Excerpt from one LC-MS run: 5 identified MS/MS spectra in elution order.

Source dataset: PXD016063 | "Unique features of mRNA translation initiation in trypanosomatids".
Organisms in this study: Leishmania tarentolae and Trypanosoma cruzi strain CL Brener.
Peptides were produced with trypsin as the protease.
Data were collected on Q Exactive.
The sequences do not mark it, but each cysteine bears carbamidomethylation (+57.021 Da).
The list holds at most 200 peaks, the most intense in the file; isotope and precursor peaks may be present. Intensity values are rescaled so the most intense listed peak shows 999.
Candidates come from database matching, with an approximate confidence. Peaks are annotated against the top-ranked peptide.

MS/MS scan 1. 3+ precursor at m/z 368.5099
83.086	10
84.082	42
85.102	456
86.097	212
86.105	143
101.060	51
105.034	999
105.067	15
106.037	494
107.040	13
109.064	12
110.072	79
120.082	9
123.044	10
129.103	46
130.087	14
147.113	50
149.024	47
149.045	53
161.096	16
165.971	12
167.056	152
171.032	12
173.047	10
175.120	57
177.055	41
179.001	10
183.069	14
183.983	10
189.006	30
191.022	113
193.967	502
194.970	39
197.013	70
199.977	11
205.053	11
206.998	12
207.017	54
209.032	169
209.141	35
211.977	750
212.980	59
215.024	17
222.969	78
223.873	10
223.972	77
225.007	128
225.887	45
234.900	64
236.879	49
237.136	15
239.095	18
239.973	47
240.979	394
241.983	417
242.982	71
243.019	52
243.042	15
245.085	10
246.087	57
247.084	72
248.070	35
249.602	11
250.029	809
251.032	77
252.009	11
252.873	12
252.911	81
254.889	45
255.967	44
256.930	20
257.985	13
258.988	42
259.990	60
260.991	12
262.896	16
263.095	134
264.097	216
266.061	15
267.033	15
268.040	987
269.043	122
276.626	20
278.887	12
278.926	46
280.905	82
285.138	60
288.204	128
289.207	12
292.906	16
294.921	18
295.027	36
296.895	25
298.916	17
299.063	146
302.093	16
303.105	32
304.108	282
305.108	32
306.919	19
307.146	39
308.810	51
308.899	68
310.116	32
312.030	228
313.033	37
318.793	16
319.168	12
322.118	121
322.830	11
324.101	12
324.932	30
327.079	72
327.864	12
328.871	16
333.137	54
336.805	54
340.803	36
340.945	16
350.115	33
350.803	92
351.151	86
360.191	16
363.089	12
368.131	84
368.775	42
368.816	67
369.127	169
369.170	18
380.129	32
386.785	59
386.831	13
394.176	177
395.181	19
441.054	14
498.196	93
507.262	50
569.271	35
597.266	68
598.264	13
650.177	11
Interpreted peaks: Imm-K-NH3 at 84.082, Imm-L/I at 86.097, Imm-H at 110.072, y1-H2O at 129.103, y1-NH3 at 130.087, y1 at 147.113, a2 at 161.096, b5++ at 249.602, y2 at 307.146, y3 at 394.176, y3 M+1 at 395.181, b5 at 498.196, y4 at 507.262, a6 at 569.271, b6 at 597.266, b6 M+1 at 598.264
Call: STHGDVLSCK, 90%
Mods: only the fixed ones
Molecular formula: C44H74N14O17S
Backbone bonds with an ion: 5 of 9

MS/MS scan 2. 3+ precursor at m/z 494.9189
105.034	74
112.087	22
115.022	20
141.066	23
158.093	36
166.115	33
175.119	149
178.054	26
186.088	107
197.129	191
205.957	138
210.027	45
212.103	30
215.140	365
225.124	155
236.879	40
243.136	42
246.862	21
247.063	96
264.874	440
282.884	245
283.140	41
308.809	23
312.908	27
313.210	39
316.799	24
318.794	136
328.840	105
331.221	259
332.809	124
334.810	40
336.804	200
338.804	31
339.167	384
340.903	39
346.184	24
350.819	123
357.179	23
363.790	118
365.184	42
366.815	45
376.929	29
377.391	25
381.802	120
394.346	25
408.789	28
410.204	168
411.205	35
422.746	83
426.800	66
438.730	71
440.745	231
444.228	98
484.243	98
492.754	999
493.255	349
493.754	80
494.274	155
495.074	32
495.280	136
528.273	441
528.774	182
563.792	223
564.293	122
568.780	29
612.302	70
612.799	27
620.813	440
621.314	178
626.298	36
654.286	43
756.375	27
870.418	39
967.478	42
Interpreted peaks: Imm-R-NH3 at 112.087, y1-NH3 at 158.093, y2++ at 166.115, y1 at 175.119, NA internal at 186.088, PN internal at 212.103, a2 at 215.140, b2-H2O at 225.124, b2 at 243.136, APN internal at 283.140, y2-H2O at 313.210, y2 at 331.221, b3-H2O at 339.167, b3 at 357.179, b4-H2O at 410.204, b4-H2O M+1 at 411.205, y9++ at 444.228, y10-NH3++ at 484.243, y10++ at 492.754, y10++ M+1 at 493.255, y10++ M+2 at 493.754, y11++ at 528.273, y11++ M+1 at 528.774, y12++ at 563.792, y12++ M+1 at 564.293, y13-NH3++ at 612.302, y13-NH3++ M+1 at 612.799, y13++ at 620.813, y13++ M+1 at 621.314, y8-NH3 at 756.375, y9-NH3 at 870.418, y10-NH3 at 967.478
Call: ELNAAPNAAGAGDRR, 99%
Mods: none
Molecular formula: C59H99N23O22
Backbone bonds with an ion: 7 of 14

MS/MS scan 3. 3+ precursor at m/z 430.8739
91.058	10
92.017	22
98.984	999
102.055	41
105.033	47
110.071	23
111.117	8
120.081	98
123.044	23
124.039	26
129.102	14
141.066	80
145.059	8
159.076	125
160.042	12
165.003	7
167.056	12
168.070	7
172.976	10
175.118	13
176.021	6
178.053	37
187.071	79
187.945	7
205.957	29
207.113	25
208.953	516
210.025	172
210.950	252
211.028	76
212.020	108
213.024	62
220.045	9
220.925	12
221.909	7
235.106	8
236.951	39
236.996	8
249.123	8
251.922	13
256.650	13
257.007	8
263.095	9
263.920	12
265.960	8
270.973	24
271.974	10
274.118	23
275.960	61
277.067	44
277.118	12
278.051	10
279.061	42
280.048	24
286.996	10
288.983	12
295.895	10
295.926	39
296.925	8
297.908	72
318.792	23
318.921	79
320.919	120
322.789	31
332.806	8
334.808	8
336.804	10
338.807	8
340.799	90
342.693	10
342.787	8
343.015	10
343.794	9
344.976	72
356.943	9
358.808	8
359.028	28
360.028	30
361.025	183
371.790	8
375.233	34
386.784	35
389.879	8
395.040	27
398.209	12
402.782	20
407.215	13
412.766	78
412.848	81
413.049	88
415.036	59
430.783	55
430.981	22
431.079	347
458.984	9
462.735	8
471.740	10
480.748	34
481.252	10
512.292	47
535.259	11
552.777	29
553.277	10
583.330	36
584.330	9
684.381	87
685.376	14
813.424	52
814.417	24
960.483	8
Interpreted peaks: Imm-E at 102.055, Imm-H at 110.071, Imm-F at 120.081, a2 at 159.076, y1 at 175.118, b2 at 187.071, y4++ at 256.650, y6++ at 342.693, y3 at 375.233, y7-H2O++ at 398.209, y7++ at 407.215, y8-H2O++ at 471.740, y8++ at 480.748, y8++ M+1 at 481.252, y4 at 512.292, y10++ at 552.777, y10++ M+1 at 553.277, y5 at 583.330, y5 M+1 at 584.330, y6 at 684.381, y7 at 813.424, y8 at 960.483
Call: GEGSFETAHSIR, 90%
Mods: none
Molecular formula: C54H83N17O20
Backbone bonds with an ion: 8 of 11

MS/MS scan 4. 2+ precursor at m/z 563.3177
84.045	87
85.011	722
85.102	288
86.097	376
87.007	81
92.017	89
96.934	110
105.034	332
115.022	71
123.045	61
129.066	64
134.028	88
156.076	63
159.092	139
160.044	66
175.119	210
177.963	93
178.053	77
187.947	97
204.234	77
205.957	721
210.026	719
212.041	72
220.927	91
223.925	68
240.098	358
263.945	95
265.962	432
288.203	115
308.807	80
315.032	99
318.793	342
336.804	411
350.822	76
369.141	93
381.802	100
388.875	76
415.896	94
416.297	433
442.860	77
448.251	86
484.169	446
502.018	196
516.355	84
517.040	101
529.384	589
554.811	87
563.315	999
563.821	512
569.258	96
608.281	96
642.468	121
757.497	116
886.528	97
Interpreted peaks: a1 at 84.045, Imm-L/I at 86.097, y1 at 175.119, b2 at 240.098, y2 at 288.203, b3 at 369.141, y3 at 416.297, b4 at 484.169, y4 at 529.384, precursor-NH3++ at 554.811, precursor++ at 563.315, precursor++ M+1 at 563.821, y5 at 642.468, y6 at 757.497
Call: [Gln->pyro-Glu]-QQEDIIKLR, 99%
Mods: cyclisation to pyroglutamate on the N-terminus
Molecular formula: C49H84N14O16
Backbone bonds with an ion: 7 of 8

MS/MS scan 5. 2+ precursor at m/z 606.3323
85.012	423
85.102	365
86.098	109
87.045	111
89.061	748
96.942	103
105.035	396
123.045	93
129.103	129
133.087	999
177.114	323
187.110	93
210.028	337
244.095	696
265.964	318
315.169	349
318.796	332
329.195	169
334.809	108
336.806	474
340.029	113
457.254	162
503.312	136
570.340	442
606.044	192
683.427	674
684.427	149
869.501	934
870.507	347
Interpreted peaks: Imm-L/I at 86.098, b3 at 244.095, y3 at 329.195, y4 at 457.254, y5 at 570.340, y6 at 683.427, y6 M+1 at 684.427, y7 at 869.501, y7 M+1 at 870.507
Call: AGDVWLLQGPR, 99%
Mods: none
Molecular formula: C55H86N16O15
Backbone bonds with an ion: 6 of 10
Protein match: Major vault protein (Tc00.1047053507641.160, Q4DYQ9)